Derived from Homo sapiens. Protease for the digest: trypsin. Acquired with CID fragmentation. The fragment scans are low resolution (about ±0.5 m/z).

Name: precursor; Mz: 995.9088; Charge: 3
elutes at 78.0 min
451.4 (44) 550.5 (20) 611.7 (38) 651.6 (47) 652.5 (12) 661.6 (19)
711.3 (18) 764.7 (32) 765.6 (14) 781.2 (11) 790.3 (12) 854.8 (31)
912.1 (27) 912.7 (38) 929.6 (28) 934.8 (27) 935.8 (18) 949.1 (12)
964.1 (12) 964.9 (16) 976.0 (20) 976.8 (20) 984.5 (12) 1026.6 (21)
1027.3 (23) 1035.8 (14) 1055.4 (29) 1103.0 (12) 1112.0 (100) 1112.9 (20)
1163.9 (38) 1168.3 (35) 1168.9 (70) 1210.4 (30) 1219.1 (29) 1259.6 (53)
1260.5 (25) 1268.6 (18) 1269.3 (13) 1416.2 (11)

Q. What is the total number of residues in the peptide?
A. A total of 20 residues.

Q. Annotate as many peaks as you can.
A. y1 +K(tmtpro) at 451.4; y2 +V at 550.5; y3 +T at 651.6; y4 +L at 764.7; y6 +GL at 934.8; y7 +T at 1035.8; y8 +Q at 1163.9; b6 2+ at 611.7; b8 2+ +AQ at 711.3; b10 2+ +SA at 790.3; b11 2+ +E at 854.8; b12 2+ +D at 912.1; b13 2+ +Q at 976.0; b14 2+ +T at 1026.6; b15 2+ +G at 1055.4; b16 2+ +L at 1112.0; b17 2+ +L at 1168.3; b18 2+ +T at 1219.1; b19 2+ +V at 1268.6; b10-H2O 2+ at 781.2; y3 13C at 652.5; y4 13C at 765.6; y6 13C at 935.8

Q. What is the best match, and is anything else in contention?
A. {"(tmtpro)-K(tmtpro)NAALDAQSAEDQTGLLTVK(tmtpro)": 0.99}

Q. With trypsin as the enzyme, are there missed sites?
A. After K1; 1 in total.

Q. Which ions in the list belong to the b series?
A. b6, b8, b10, b11, b12, b13, b14, b15, b16, b17, b18 and b19.

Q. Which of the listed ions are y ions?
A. y1, y2, y3, y4, y6, y7 and y8.

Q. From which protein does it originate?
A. Zinc finger protein with KRAB and SCAN domains 4 (ZKSCAN4, Q969J2), residues 7 to 26.